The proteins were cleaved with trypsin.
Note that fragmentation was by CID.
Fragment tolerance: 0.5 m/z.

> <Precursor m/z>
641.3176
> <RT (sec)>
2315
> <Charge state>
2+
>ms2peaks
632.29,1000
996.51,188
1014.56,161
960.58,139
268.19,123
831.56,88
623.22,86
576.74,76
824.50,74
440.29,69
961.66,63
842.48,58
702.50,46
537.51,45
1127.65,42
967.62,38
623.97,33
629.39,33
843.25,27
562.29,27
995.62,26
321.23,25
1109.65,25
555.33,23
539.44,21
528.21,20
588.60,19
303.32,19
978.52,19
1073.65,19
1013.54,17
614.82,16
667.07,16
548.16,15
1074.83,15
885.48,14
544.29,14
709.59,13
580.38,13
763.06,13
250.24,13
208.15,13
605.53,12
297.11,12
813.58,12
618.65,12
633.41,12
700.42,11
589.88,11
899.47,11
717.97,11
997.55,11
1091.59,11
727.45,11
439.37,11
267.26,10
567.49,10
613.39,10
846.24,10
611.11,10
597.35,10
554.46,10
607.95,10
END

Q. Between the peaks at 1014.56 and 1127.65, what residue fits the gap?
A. The spacing of 113.09 matches leucine or isoleucine (L/I), whose residue mass is 113.08.

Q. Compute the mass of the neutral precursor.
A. By the relation M = (m/z − 1.00728) × 2, M is 1280.621 Da.

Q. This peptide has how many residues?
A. Peptide length = 11 residues.

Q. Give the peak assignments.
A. 268.19 is y2, 440.29 is y4, 537.51 is y5-H2O, 539.44 is y9-H2O²⁺, 555.33 is y5, 562.29 is b5-H2O, 632.29 is prec-H2O²⁺, 702.50 is y6, 824.50 is b7-H2O, 831.56 is y7, 842.48 is b7, 967.62 is y8, 996.51 is b9-H2O, 1014.56 is b9, 1109.65 is b10-H2O, 1127.65 is b10

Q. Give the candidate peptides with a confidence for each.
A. EGQK[+8.0142]EFDGDIK[+8.0142], probability 0.99

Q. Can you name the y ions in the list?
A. y2, y4, y5, y6, y7 and y8.

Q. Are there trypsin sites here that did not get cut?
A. None were missed.